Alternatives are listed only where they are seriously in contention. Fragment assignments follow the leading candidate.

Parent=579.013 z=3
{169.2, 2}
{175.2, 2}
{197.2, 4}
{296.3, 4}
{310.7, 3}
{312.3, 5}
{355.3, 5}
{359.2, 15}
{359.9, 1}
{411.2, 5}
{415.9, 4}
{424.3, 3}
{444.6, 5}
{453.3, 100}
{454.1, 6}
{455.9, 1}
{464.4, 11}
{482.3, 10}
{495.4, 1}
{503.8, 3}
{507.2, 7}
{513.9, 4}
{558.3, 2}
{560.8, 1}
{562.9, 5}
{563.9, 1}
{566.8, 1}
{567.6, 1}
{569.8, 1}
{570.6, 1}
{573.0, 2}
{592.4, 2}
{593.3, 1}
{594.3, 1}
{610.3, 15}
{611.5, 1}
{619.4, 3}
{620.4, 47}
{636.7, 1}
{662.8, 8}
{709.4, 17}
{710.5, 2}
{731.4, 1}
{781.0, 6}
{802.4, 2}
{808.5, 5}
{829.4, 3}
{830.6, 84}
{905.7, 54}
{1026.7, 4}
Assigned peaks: 312.3 = y2+, 355.3 = y6++, 359.2 = b4++, 411.2 = y3+, 453.3 = y8++, 464.4 = b6++ or y4-H2O+, 482.3 = y4+, 507.2 = b2+, 513.9 = b7++, 610.3 = y5+, 611.5 = y5+ isotope, 620.4 = b3+, 662.8 = b10++, 709.4 = y6+, 710.5 = y6+ isotope, 781.0 = b12++, 808.5 = y7+, 830.6 = b5+, 905.7 = y8+, 1026.7 = b7+
Putative peptide: (+229.16)-YNLPIPVVQAVHR - very strong, 99%
Cleavages seen: 11 of 12; Source protein: Cell adhesion protein byn-1 (PAPYR_10882, A0ABQ8U7N8); Protein positions: 399-411; Taxon: Paratrimastix pyriformis; Residues whose order the peaks leave open: Y1-N2

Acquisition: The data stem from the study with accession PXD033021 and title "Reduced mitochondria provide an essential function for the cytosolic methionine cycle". Sample source (organism): Paratrimastix pyriformis. Experimental condition: material: cells; tmt channels: differential centrifugation subcellular fractions (LOPIT). enzyme=trypsin. Data were collected with CID fragmentation on Orbitrap Fusion. Fragment masses are of low resolution, good to about 0.5 m/z.